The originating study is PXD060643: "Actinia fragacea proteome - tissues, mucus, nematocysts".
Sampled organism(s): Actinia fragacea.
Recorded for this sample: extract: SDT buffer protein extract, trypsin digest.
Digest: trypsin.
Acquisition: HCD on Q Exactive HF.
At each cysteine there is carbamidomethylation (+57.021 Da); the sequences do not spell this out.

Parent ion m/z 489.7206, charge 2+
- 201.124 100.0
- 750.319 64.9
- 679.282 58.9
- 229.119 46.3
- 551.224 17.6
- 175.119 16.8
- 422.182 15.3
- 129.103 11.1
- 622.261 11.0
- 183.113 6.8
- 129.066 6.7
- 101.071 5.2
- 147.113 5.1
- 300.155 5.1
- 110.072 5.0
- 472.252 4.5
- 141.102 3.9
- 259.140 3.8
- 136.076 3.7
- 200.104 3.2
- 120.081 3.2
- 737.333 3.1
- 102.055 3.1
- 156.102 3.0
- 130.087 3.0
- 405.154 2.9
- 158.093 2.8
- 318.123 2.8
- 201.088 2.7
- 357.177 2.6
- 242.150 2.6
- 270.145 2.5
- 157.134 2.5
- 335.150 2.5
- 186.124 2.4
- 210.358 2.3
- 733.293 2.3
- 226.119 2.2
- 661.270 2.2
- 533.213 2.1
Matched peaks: 175.12 [y1 +R]; 335.15 [y2 +C]; 422.18 [y3 +S]; 551.22 [y4 +E]; 622.26 [y5 +A]; 679.28 [y6 +G]; 750.32 [y7 +A]; 229.12 [b2 +DL]; 300.16 [b3 +A]; 357.18 [b4 +G]; 158.09 [y1-NH3]; 318.12 [y2-NH3]; 405.15 [y3-NH3]; 533.21 [y4-H2O]; 661.27 [y6-H2O]; 733.29 [y7-NH3]; 201.12 [a2]; 101.07 [internal AG-CO]; 129.07 [internal AG]; 200.10 [internal AGA]; 201.09 [internal AE]; 242.15 [internal LAG]; 102.06 [immonium E]
ID: DLAGAESCR (confidence 0.99)
Modifications: only the fixed ones; Molecular formula: C37H63N13O16S; Monoisotopic mass: 977.4236 Da; Share of listed intensity explained: 85%; Protein match: Uncharacterized protein LOC116291117 (LOC116291117, A0A6P8HCD2); Protein positions: 562-570; Measured neutral mass: 977.427 Da; Stretches of unproven order: D1-L2